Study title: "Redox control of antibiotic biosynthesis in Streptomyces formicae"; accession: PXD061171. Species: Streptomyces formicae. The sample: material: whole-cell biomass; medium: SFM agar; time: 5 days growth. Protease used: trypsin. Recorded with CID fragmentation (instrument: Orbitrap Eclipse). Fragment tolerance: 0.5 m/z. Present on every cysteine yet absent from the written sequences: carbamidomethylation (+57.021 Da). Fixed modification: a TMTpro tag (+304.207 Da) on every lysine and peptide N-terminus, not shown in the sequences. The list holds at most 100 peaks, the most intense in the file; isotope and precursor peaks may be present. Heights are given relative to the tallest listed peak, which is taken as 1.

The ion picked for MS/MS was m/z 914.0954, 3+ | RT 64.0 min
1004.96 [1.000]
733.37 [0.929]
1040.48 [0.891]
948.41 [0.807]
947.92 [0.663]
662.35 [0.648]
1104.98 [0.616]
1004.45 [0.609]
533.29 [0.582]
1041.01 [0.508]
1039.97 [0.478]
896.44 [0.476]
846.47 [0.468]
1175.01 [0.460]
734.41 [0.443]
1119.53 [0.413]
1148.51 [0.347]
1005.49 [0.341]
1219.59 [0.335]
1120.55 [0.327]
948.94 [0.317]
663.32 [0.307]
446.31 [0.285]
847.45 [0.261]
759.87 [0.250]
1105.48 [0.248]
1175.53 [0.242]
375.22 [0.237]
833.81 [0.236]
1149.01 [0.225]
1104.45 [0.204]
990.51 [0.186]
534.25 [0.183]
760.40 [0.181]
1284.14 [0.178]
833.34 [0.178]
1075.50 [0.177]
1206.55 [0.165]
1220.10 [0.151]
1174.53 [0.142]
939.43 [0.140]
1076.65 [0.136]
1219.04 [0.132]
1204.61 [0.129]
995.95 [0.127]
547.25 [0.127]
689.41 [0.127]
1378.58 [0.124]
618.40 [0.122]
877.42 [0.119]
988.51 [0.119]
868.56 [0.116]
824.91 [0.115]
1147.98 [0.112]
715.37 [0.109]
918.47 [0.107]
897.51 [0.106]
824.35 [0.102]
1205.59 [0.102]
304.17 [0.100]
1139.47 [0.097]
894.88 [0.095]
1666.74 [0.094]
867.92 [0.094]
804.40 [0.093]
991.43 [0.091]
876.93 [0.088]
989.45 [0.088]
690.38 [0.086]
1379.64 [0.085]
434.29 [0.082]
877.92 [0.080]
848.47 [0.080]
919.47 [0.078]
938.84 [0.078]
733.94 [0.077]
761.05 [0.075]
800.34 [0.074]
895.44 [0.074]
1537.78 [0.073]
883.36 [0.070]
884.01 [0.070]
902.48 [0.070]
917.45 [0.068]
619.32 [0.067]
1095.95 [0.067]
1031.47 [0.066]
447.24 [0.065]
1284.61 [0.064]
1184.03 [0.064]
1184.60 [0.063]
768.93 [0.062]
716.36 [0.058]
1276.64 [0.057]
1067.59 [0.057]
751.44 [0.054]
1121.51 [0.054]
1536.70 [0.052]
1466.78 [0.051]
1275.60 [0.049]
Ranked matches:
#1 ELAADDAESGDSAESAALAESAAER (99%)
Calculated mass: 2739.2643 Da
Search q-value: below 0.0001
Source protein: Mannosylglycerate hydrolase MGH1-like glycoside hydrolase domain-containing protein (KY5_2556c, A0A291Q814)
Position in protein: 277-301
Protein's organism: Streptomyces formicae
Precursor neutral mass: 2739.264 Da
Order not fixed by the main ion series: D6-A7, G10-D11, E24-R25
Fragment annotation:
y2	304.17
y3	375.22
b1	434.29
y4	446.31
y4 isotope	447.24
y5	533.29
y5 isotope	534.25
b2	547.25
b3	618.40
y6	662.35
y6 isotope	663.32
b4	689.41
y7-H2O	715.37
y7	733.37
b13^2+	768.93
b5	804.40
b14-H2O^2+	824.35
b14^2+	833.81
y8	846.47
y8 isotope	847.45
b15^2+	876.93
y9	917.45
b17^2+	948.41
y10	988.51
y10 isotope	989.45
b7	990.51
b7 isotope	991.43
b18^2+	1004.96
b19^2+	1040.48
y11	1075.50
y11 isotope	1076.65
b20^2+	1104.98
b8	1119.53
b8 isotope	1120.55
b21^2+	1148.51
b22-H2O^2+	1174.53
b22^2+	1184.03
y12	1204.61
y12 isotope	1205.59
b9	1206.55
b23^2+	1219.04
y13	1275.60
b11	1378.58
b11 isotope	1379.64
b13	1536.70